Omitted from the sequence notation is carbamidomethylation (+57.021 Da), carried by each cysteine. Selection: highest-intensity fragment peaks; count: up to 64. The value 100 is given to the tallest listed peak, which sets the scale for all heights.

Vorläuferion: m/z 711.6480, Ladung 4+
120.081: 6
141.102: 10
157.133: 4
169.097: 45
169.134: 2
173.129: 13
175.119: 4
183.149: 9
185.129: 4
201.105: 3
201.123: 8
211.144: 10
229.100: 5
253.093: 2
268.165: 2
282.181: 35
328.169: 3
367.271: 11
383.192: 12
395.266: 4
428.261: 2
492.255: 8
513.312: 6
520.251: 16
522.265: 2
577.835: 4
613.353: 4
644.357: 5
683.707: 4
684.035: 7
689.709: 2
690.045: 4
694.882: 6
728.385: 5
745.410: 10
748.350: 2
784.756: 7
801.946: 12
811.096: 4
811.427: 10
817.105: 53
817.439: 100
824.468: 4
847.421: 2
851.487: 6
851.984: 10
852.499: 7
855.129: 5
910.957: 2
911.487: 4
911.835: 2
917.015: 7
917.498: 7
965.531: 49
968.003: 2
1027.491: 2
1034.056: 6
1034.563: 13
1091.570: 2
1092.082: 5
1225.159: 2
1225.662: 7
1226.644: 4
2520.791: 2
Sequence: IPAIPGIDHPMVLTYAEAITGVRPVGR
Estimated confidence: confident
PTMs: none
Molecular formula: C129H211N35O35S
Precursor mass error: +3.6 ppm
Backbone bonds with an ion: 17 of 26
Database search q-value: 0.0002
Labelled peaks:
int PA-CO 141.102
int AI-CO 157.133
int PA 169.097
y1 175.119
a2 183.149
int AI 185.129
int PM-CO 201.105
b2 211.144
int PM 229.100
int DH 253.093
int IPG 268.165
b3 282.181
int PMV 328.169
a4 367.271
int PGID 383.192
b4 395.266
y4 428.261
y10²⁺ 513.312
int PGIDH 520.251
y11²⁺ 577.835
y12²⁺ 613.353
y19³⁺ 689.709
y19³⁺ isotope 690.045
y13²⁺ 694.882
y14²⁺ 745.410
y22³⁺ 784.756
y15²⁺ 801.946
y23³⁺ 817.105
y23³⁺ isotope 817.439
y8-NH3 824.468
y16²⁺ 851.487
y16²⁺ isotope 851.984
y16²⁺ 2nd isotope 852.499
y17²⁺ 917.015
y18²⁺ 965.531
y19²⁺ 1034.056
y19²⁺ isotope 1034.563
y20²⁺ 1091.570
y20²⁺ isotope 1092.082
y23²⁺ 1225.159

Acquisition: Source organism: Mycobacterium tuberculosis TBR27. Membrane domains of Mycobacterium tuberculosis were separated by sucrose density gradient into the inner membrane domain (IMD) and the conventional plasma membrane-cell wall fraction (PM-CW). Proteomes were compared in biological triplicates. A separate IP experiment used PyrD-HA to purify IMD vesicles, with wild-type as negative control. The sample: material: inner membrane domain fraction; medium: Middlebrook 7H9 with OADC. The peptides result from digestion with trypsin. Acquired on Q Exactive.